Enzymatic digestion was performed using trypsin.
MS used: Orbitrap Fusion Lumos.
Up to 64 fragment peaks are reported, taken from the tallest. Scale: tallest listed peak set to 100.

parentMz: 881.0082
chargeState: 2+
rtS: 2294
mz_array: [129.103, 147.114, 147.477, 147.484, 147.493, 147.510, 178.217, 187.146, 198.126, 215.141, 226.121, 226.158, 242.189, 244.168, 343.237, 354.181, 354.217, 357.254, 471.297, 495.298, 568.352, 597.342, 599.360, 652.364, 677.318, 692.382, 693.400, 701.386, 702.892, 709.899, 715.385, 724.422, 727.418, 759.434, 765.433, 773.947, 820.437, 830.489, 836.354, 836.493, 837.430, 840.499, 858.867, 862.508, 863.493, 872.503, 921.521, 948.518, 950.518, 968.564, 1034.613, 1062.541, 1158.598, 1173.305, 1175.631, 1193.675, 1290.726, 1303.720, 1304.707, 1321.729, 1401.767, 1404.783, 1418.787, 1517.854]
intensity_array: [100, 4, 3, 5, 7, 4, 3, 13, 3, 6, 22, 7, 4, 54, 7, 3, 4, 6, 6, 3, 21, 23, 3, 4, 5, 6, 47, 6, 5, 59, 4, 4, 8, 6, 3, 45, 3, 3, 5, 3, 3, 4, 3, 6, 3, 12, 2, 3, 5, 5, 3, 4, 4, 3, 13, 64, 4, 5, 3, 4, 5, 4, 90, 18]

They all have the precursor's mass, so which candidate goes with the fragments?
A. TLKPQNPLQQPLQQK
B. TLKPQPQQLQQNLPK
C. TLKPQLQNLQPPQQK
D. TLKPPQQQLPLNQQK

Which one? B, TLKPQPQQLQQNLPK. Matched b and y ions stand at 11 for A, 25 for B, 11 for C and 13 for D.

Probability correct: 0.99
Peak annotations: 129.103: y1-18 | 147.114: y1 | 187.146: a2 | 198.126: internal PQ-28 | 215.141: b2 | 226.121: internal PQ | 226.158: y2-18 | 242.189: internal LK | 244.168: y2 | 343.237: b3 | 354.181: internal QPQ | 354.217: internal KPQ | 357.254: y3 | 471.297: y4 | 568.352: b5 | 597.342: y10(2+) | 599.360: y5 | 692.382: internal PQPQQL | 701.386: y12-17(2+) | 702.892: b12(2+) | 709.899: y12(2+) | 727.418: y6 | 759.434: b13(2+) | 765.433: y13-17(2+) | 773.947: y13(2+) | 830.489: y14(2+) | 840.499: y7 | 872.503: precursor-17(2+) | 921.521: b8 | 968.564: y8 | 1034.613: b9 | 1193.675: y10 | 1290.726: b11 | 1304.707: y11-17 | 1321.729: y11 | 1401.767: y12-17 | 1404.783: b12 | 1418.787: y12 | 1517.854: b13